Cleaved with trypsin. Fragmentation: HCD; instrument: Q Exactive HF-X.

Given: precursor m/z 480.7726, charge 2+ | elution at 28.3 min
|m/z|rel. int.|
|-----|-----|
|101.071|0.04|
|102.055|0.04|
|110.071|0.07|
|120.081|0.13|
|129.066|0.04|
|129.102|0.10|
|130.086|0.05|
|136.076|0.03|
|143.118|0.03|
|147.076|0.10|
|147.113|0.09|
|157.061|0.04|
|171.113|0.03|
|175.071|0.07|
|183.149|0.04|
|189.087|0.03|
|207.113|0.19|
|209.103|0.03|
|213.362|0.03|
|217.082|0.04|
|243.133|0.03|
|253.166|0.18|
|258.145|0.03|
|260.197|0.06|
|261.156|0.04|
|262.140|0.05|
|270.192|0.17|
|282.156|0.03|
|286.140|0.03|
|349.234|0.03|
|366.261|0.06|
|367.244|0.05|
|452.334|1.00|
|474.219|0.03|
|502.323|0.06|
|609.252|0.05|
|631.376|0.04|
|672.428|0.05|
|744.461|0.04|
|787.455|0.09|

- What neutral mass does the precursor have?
  With 1.00728 as the proton mass, (m/z − 1.00728) × 2 = 959.531 Da.

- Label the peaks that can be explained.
  * 147.076 = a2
* 129.102 = y1-H2O
* 147.113 = y1
* 175.071 = b2
* 502.323 = y4
* 260.197 = y2
* 672.428 = y6
* 130.086 = y1-NH3
* 102.055 = immonium E
* 157.061 = b2-H2O

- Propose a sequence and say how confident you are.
  1) SSNGILEIK (99%)

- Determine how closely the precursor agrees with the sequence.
  The m/z should be 480.7717 in theory, so the error is +2.0 ppm.

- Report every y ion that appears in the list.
  y1, y2, y4 and y6.

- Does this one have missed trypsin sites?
  It has none.